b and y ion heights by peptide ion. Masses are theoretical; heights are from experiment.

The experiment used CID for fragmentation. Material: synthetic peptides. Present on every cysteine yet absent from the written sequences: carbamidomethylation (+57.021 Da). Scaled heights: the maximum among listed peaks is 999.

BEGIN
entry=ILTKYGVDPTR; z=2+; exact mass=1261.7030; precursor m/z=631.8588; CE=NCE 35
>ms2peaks
227.175 (Intensität 40) "b2"
328.223 (Intensität 60) "b3"
373.219 (Intensität 999) "y3"
388.239 (Intensität 10) "b7(2+)"
445.753 (Intensität 10) "b8(2+)"
456.318 (Intensität 70) "b4"
468.251 (Intensität 160) "y8(2+)"
488.246 (Intensität 130) "y4"
518.775 (Intensität 480) "y9(2+)"
544.803 (Intensität 30) "b10(2+)"
575.317 (Intensität 180) "y10(2+)"
587.315 (Intensität 80) "y5"
619.381 (Intensität 200) "b5"
644.336 (Intensität 420) "y6"
676.403 (Intensität 40) "b6"
775.471 (Intensität 120) "b7"
807.400 (Intensität 749) "y7"
890.498 (Intensität 769) "b8"
935.495 (Intensität 80) "y8"
1036.542 (Intensität 170) "y9"
1088.599 (Intensität 20) "b10"
END

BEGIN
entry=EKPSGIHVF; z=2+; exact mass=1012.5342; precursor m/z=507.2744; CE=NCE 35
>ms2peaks
166.086 (Intensität 80) "y1"
258.145 (Intensität 20) "b2"
265.155 (Intensität 50) "y2"
375.201 (Intensität 30) "b7(2+)"
378.706 (Intensität 50) "y7(2+)"
402.214 (Intensität 90) "y3"
424.735 (Intensität 320) "b8(2+)"
442.753 (Intensität 100) "y8(2+)"
499.251 (Intensität 999) "b5"
572.319 (Intensität 20) "y5"
612.335 (Intensität 20) "b6"
659.351 (Intensität 20) "y6"
749.394 (Intensität 30) "b7"
756.404 (Intensität 779) "y7"
848.462 (Intensität 60) "b8"
END

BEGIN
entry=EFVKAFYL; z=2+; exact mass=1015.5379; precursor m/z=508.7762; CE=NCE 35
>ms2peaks
277.118 (Intensität 45) "b2"
295.165 (Intensität 999) "y2"
370.721 (Intensität 34) "y6(2+)"
376.187 (Intensität 23) "b3"
442.234 (Intensität 125) "y3"
443.229 (Intensität 45) "b7(2+)"
444.255 (Intensität 34) "y7(2+)"
513.271 (Intensität 45) "y4"
641.366 (Intensität 363) "y5"
722.387 (Intensität 45) "b6"
740.434 (Intensität 136) "y6"
885.451 (Intensität 91) "b7"
END

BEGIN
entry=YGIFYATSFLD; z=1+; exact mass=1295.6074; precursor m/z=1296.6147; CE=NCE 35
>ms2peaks
481.229 (Intensität 23) "y4"
582.277 (Intensität 34) "y5"
644.308 (Intensität 34) "b5"
653.314 (Intensität 92) "y6"
715.345 (Intensität 172) "b6"
816.377 (Intensität 184) "y7"
903.425 (Intensität 184) "b8"
963.446 (Intensität 103) "y8"
1050.493 (Intensität 700) "b9"
1076.530 (Intensität 34) "y9"
1163.577 (Intensität 999) "b10"
END

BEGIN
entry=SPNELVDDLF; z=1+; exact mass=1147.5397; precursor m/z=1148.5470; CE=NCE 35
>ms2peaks
428.178 (Intensität 40) "b4"
541.262 (Intensität 140) "b5"
640.330 (Intensität 250) "b6"
721.377 (Intensität 30) "y6"
755.357 (Intensität 190) "b7"
850.419 (Intensität 50) "y7"
870.384 (Intensität 400) "b8"
964.462 (Intensität 40) "y8"
983.468 (Intensität 999) "b9"
END

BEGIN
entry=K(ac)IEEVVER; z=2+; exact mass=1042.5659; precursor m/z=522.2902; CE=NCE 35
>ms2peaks
175.119 (Intensität 40) "y1"
284.197 (Intensität 260) "b2"
304.162 (Intensität 90) "y2"
370.713 (Intensität 20) "b6(2+)"
403.230 (Intensität 140) "y3"
413.239 (Intensität 100) "b3"
435.234 (Intensität 80) "b7(2+)"
437.237 (Intensität 50) "y7(2+)"
502.298 (Intensität 180) "y4"
542.282 (Intensität 60) "b4"
631.341 (Intensität 180) "y5"
641.350 (Intensität 100) "b5"
740.419 (Intensität 60) "b6"
760.384 (Intensität 999) "y6"
869.461 (Intensität 30) "b7"
873.468 (Intensität 80) "y7"
END

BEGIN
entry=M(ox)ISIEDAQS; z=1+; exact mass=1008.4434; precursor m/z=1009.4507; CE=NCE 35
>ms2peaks
549.215 (Intensität 40) "y5"
590.285 (Intensität 130) "b5"
662.299 (Intensität 80) "y6"
705.312 (Intensität 210) "b6"
749.331 (Intensität 150) "y7"
776.349 (Intensität 310) "b7"
904.408 (Intensität 999) "b8"
END

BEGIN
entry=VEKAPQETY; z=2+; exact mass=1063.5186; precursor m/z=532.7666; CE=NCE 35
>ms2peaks
182.081 (Intensität 160) "y1"
229.118 (Intensität 360) "b2"
283.129 (Intensität 300) "y2"
357.213 (Intensität 210) "b3"
391.706 (Intensität 20) "b7(2+)"
412.171 (Intensität 60) "y3"
428.250 (Intensität 529) "b4"
442.230 (Intensität 549) "b8(2+)"
483.232 (Intensität 20) "y8(2+)"
525.303 (Intensität 10) "b5"
540.230 (Intensität 30) "y4"
637.283 (Intensität 609) "y5"
653.362 (Intensität 200) "b6"
708.320 (Intensität 549) "y6"
782.404 (Intensität 410) "b7"
836.415 (Intensität 999) "y7"
883.452 (Intensität 260) "b8"
965.457 (Intensität 120) "y8"
END

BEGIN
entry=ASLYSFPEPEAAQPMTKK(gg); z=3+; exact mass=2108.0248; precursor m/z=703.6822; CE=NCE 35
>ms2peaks
245.653 (Intensität 10) "y3(2+)"
261.156 (Intensität 10) "y1"
272.160 (Intensität 50) "b3"
359.699 (Intensität 80) "y5(2+)"
389.251 (Intensität 30) "y2"
423.729 (Intensität 20) "y6(2+)"
435.224 (Intensität 100) "b4"
459.247 (Intensität 30) "y7(2+)"
490.298 (Intensität 20) "y3"
494.766 (Intensität 40) "y8(2+)"
522.256 (Intensität 80) "b5"
559.287 (Intensität 20) "y9(2+)"
607.814 (Intensität 240) "y10(2+)"
621.339 (Intensität 60) "y4"
669.324 (Intensität 190) "b6"
672.335 (Intensität 60) "y11(2+)"
718.392 (Intensität 290) "y5"
720.861 (Intensität 949) "y12(2+)"
766.377 (Intensität 10) "b7"
794.395 (Intensität 559) "y13(2+)"
837.911 (Intensität 999) "y14(2+)"
846.450 (Intensität 40) "y6"
895.420 (Intensität 30) "b8"
917.487 (Intensität 60) "y7"
919.443 (Intensität 619) "y15(2+)"
924.945 (Intensität 30) "b17(2+)"
975.985 (Intensität 220) "y16(2+)"
988.524 (Intensität 20) "y8"
1019.501 (Intensität 20) "y17(2+)"
1121.515 (Intensität 10) "b10"
1192.552 (Intensität 10) "b11"
1214.620 (Intensität 40) "y10"
1263.589 (Intensität 10) "b12"
1391.648 (Intensität 20) "b13"
END

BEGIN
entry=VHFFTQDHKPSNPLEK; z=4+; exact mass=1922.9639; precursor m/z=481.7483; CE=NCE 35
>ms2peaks
147.113 (Intensität 10) "y1"
237.135 (Intensität 180) "b2"
243.650 (Intensität 80) "y4(2+)"
276.155 (Intensität 20) "y2"
316.663 (Intensität 10) "b5(2+)"
350.529 (Intensität 80) "y9(3+)"
384.203 (Intensität 40) "b3"
389.239 (Intensität 40) "y3"
392.714 (Intensität 30) "y7(2+)"
442.219 (Intensität 20) "b11(3+)"
465.241 (Intensität 40) "y12(3+)"
486.292 (Intensität 50) "y4"
506.735 (Intensität 20) "b8(2+)"
512.585 (Intensität 40) "b13(3+)"
514.263 (Intensität 60) "y13(3+)"
525.291 (Intensität 90) "y9(2+)"
531.271 (Intensität 20) "b4"
550.279 (Intensität 30) "b14(3+)"
563.286 (Intensität 999) "y14(3+)"
582.804 (Intensität 70) "y10(2+)"
593.293 (Intensität 140) "b15(3+)"
600.335 (Intensität 20) "y5"
608.972 (Intensität 120) "y15(3+)"
632.319 (Intensität 20) "b5"
646.833 (Intensität 20) "y11(2+)"
662.825 (Intensität 50) "b11(2+)"
697.357 (Intensität 180) "y12(2+)"
719.847 (Intensität 50) "b12(2+)"
770.891 (Intensität 50) "y13(2+)"
784.420 (Intensität 50) "y7"
875.405 (Intensität 20) "b7"
END

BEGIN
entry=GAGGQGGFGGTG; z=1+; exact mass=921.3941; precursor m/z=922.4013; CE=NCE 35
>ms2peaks
438.198 (Intensität 55) "y5"
485.210 (Intensität 83) "b7"
495.220 (Intensität 139) "y6"
552.241 (Intensität 222) "y7"
632.279 (Intensität 444) "b8"
689.300 (Intensität 250) "b9"
737.321 (Intensität 250) "y9"
746.322 (Intensität 278) "b10"
794.343 (Intensität 999) "y10"
847.369 (Intensität 888) "b11"
END

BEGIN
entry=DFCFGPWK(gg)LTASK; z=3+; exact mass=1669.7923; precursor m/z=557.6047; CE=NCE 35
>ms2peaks
234.145 (Intensität 20) "y2"
260.160 (Intensität 20) "y5(2+)"
263.103 (Intensität 110) "b2"
305.182 (Intensität 30) "y3"
381.229 (Intensität 60) "y6(2+)"
406.230 (Intensität 80) "y4"
423.133 (Intensität 110) "b3"
474.269 (Intensität 20) "y7(2+)"
519.314 (Intensität 210) "y5"
522.795 (Intensität 110) "y8(2+)"
551.306 (Intensität 110) "y9(2+)"
570.202 (Intensität 10) "b4"
576.750 (Intensität 30) "b8(2+)"
624.840 (Intensität 599) "y10(2+)"
627.223 (Intensität 30) "b5"
633.292 (Intensität 30) "b9(2+)"
683.816 (Intensität 20) "b10(2+)"
704.856 (Intensität 999) "y11(2+)"
719.335 (Intensität 10) "b11(2+)"
724.276 (Intensität 20) "b6"
761.452 (Intensität 30) "y6"
762.851 (Intensität 20) "b12(2+)"
778.390 (Intensität 10) "y12(2+)"
910.355 (Intensität 10) "b7"
1101.605 (Intensität 10) "y9"
END

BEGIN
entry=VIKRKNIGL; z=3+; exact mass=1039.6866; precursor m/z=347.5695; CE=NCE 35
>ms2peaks
132.102 (Intensität 80) "y1"
189.123 (Intensität 30) "y2"
213.160 (Intensität 50) "b2"
302.207 (Intensität 20) "y3"
341.255 (Intensität 90) "b3"
414.774 (Intensität 999) "y7(2+)"
426.793 (Intensität 110) "b7(2+)"
455.303 (Intensität 420) "b8(2+)"
471.316 (Intensität 769) "y8(2+)"
END

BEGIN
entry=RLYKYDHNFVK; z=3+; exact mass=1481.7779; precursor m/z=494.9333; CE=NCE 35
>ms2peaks
147.113 (Intensität 80) "y1"
246.181 (Intensität 40) "y2"
270.192 (Intensität 30) "b2"
322.679 (Intensität 280) "y5(2+)"
362.711 (Intensität 130) "b5(2+)"
380.193 (Intensität 100) "y6(2+)"
393.250 (Intensität 50) "y3"
420.224 (Intensität 509) "b6(2+)"
433.256 (Intensität 150) "b3"
461.725 (Intensität 300) "y7(2+)"
488.754 (Intensität 819) "b7(2+)"
507.293 (Intensität 90) "y4"
525.772 (Intensität 10) "y8(2+)"
545.775 (Intensität 160) "b8(2+)"
561.351 (Intensität 270) "b4"
607.304 (Intensität 20) "y9(2+)"
619.309 (Intensität 400) "b9(2+)"
644.352 (Intensität 400) "y5"
663.846 (Intensität 40) "y10(2+)"
668.844 (Intensität 999) "b10(2+)"
724.414 (Intensität 30) "b5"
759.378 (Intensität 140) "y6"
839.441 (Intensität 120) "b6"
922.442 (Intensität 40) "y7"
END